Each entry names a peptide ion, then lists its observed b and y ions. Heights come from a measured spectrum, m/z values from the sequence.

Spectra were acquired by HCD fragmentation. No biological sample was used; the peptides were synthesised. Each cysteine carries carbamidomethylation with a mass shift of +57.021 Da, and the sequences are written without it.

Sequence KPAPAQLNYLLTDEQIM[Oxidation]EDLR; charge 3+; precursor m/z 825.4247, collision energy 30
x=175.119; abundance=29; id=y1
x=226.155; abundance=11; id=b2
x=288.203; abundance=100; id=y2
x=297.192; abundance=21; id=b3
x=340.158; abundance=4; id=y5^2
x=353.716; abundance=3; id=b7^2
x=394.245; abundance=2; id=b4
x=396.700; abundance=6; id=y6^2
x=403.230; abundance=27; id=y3
x=410.737; abundance=15; id=b8^2
x=460.729; abundance=4; id=y7^2
x=465.282; abundance=5; id=b5
x=492.269; abundance=56; id=b9^2
x=532.273; abundance=46; id=y4
x=548.811; abundance=32; id=b10^2
x=593.341; abundance=19; id=b6
x=605.353; abundance=16; id=b11^2
x=655.877; abundance=15; id=b12^2
x=679.308; abundance=96; id=y5
x=689.830; abundance=4; id=y11^2
x=706.425; abundance=21; id=b7
x=713.390; abundance=8; id=b13^2
x=777.912; abundance=6; id=b14^2
x=792.392; abundance=73; id=y6
x=820.468; abundance=51; id=b8
x=841.941; abundance=4; id=b15^2
x=898.483; abundance=4; id=b16^2
x=920.451; abundance=42; id=y7
x=983.531; abundance=87; id=b9
x=1049.493; abundance=33; id=y8
x=1096.615; abundance=83; id=b10
x=1164.520; abundance=49; id=y9
x=1209.699; abundance=41; id=b11
x=1265.568; abundance=71; id=y10
x=1310.747; abundance=10; id=b12
x=1378.652; abundance=33; id=y11
x=1425.774; abundance=6; id=b13
x=1491.736; abundance=4; id=y12
x=1554.816; abundance=6; id=b14

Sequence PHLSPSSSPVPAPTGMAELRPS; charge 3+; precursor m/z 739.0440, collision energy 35
x=203.103; abundance=18; id=y2
x=235.119; abundance=72; id=b2
x=266.648; abundance=4; id=b5^2
x=310.164; abundance=10; id=b6^2
x=336.687; abundance=1; id=y6^2
x=348.203; abundance=17; id=b3
x=359.204; abundance=6; id=y3
x=397.196; abundance=3; id=b8^2
x=435.235; abundance=34; id=b4
x=445.722; abundance=3; id=b9^2
x=472.288; abundance=44; id=y4
x=481.242; abundance=2; id=y9^2
x=529.769; abundance=49; id=y10^2
x=532.288; abundance=6; id=b5
x=543.783; abundance=3; id=b11^2
x=565.287; abundance=6; id=y11^2
x=579.301; abundance=1; id=b12^2
x=601.330; abundance=27; id=y5
x=613.814; abundance=3; id=y12^2
x=619.320; abundance=9; id=b6
x=672.367; abundance=48; id=y6
x=678.351; abundance=5; id=b14^2
x=706.352; abundance=10; id=b7
x=772.382; abundance=1; id=b16^2
x=793.384; abundance=50; id=b8
x=803.408; abundance=17; id=y7
x=842.422; abundance=3; id=y17^2
x=860.429; abundance=81; id=y8
x=872.422; abundance=6; id=b18^2
x=890.437; abundance=7; id=b9
x=961.477; abundance=76; id=y9
x=989.505; abundance=44; id=b10
x=1058.530; abundance=100; id=y10
x=1059.536; abundance=53; id=y21^2
x=1129.567; abundance=21; id=y11
x=1157.595; abundance=10; id=b12
x=1226.620; abundance=85; id=y12
x=1325.688; abundance=3; id=y13
x=1422.741; abundance=2; id=y14

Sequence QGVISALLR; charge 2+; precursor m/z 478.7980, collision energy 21
x=175.119; abundance=7; id=y1
x=186.087; abundance=8; id=b2
x=280.182; abundance=1; id=y5^2
x=285.156; abundance=31; id=b3
x=288.203; abundance=10; id=y2
x=336.724; abundance=12; id=y6^2
x=386.258; abundance=2; id=y7^2
x=398.240; abundance=5; id=b4
x=401.287; abundance=12; id=y3
x=472.324; abundance=31; id=y4
x=485.272; abundance=1; id=b5
x=556.309; abundance=1; id=b6
x=559.356; abundance=100; id=y5
x=669.393; abundance=1; id=b7
x=672.440; abundance=48; id=y6
x=771.509; abundance=10; id=y7
x=782.477; abundance=1; id=b8
x=828.530; abundance=6; id=y8

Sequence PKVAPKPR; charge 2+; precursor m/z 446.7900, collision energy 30
x=175.119; abundance=5; id=y1
x=226.155; abundance=56; id=b2
x=249.163; abundance=4; id=y4^2
x=272.172; abundance=4; id=y2
x=284.682; abundance=3; id=y5^2
x=325.223; abundance=29; id=b3
x=334.216; abundance=11; id=y6^2
x=396.261; abundance=15; id=b4
x=398.264; abundance=33; id=y7^2
x=400.267; abundance=2; id=y3
x=497.319; abundance=57; id=y4
x=568.357; abundance=59; id=y5
x=667.425; abundance=100; id=y6
x=795.520; abundance=9; id=y7

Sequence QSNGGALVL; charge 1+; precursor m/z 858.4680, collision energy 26
x=387.162; abundance=19; id=b4
x=444.184; abundance=13; id=b5
x=515.221; abundance=38; id=b6
x=628.305; abundance=76; id=b7
x=727.373; abundance=100; id=b8

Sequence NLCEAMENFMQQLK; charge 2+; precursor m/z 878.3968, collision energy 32
x=147.113; abundance=32; id=y1
x=228.134; abundance=63; id=b2
x=260.197; abundance=27; id=y2
x=388.165; abundance=68; id=b3
x=388.255; abundance=27; id=y3
x=516.314; abundance=44; id=y4
x=517.208; abundance=13; id=b4
x=588.245; abundance=24; id=b5
x=647.354; abundance=46; id=y5
x=794.423; abundance=35; id=y6
x=908.466; abundance=61; id=y7
x=1037.508; abundance=100; id=y8
x=1109.439; abundance=11; id=b9
x=1168.549; abundance=93; id=y9
x=1239.586; abundance=94; id=y10
x=1368.629; abundance=52; id=y11
x=1528.659; abundance=40; id=y12